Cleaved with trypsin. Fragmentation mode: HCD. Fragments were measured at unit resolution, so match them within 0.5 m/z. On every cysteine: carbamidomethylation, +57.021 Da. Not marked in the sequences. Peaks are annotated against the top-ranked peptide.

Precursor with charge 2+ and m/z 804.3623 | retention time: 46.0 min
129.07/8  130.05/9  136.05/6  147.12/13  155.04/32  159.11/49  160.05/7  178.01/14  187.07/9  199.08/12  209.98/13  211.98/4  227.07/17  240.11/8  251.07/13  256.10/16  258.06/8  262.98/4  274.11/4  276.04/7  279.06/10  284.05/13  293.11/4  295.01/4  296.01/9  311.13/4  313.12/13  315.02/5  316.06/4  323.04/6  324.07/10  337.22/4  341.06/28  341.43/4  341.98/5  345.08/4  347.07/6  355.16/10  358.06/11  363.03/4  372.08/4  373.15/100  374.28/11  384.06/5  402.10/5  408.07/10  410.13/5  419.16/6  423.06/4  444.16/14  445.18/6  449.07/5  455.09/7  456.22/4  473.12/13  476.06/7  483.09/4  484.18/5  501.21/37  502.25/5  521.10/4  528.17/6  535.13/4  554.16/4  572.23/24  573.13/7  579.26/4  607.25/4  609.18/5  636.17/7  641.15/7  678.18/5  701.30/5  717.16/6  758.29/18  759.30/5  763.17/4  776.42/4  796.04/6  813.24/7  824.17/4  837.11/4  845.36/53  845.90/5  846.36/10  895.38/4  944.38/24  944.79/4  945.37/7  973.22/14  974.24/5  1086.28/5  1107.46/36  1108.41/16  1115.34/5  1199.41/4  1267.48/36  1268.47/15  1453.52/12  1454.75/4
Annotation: 129.07 -> y1-H2O | 130.05 -> y1-NH3 | 136.05 -> Imm-Y | 147.12 -> y1 | 155.04 -> b2 | 159.11 -> Imm-W | 258.06 -> y2-H2O | 276.04 -> y2 | 313.12 -> a3 | 323.04 -> b3-H2O | 324.07 -> b3-NH3 | 341.06 -> b3 | 355.16 -> y3-H2O | 373.15 -> y3 | 374.28 -> y3 isotope | 444.16 -> y4 | 473.12 -> a4 | 484.18 -> y5-NH3 | 501.21 -> y5 | 502.25 -> y5 isotope | 572.23 -> y6 | 573.13 -> y6 isotope | 636.17 -> a5 | 701.30 -> y7 | 758.29 -> y8 | 759.30 -> y8 isotope | 763.17 -> b6 | 845.36 -> y9 | 944.38 -> y10 | 1107.46 -> y11 | 1108.41 -> y11 isotope | 1267.48 -> y12 | 1268.47 -> y12 isotope | 1453.52 -> y13
Possible identities:
* GPWCYVSGEAGAPEK 0.99
PTMs: only the fixed ones
Molecular formula: C71H102N18O23S
Mass error: +0.9 ppm
Bonds covered: 13 of 14
Order not fixed by the main ion series: G1-P2